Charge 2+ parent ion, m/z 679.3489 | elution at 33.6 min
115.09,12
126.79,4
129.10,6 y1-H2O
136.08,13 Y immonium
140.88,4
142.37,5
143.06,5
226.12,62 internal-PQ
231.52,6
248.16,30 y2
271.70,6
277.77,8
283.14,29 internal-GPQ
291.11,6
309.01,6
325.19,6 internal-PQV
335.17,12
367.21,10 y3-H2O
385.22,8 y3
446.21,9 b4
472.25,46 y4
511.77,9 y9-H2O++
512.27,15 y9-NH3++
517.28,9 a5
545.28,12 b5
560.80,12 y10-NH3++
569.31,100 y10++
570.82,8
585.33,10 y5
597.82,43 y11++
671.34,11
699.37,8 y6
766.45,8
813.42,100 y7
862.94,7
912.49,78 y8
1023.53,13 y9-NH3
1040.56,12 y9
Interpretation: YGPQVNNISHTK, probability 99%
Modified residues: none
Chemical formula: C59H92N18O19
Theoretical neutral mass: 1356.6786 Da
Mass error: +3.4 ppm
Matched intensity: 86%
Backbone bonds with an ion: 10 of 11

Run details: Sample species: Homo sapiens. Dissociation method: HCD.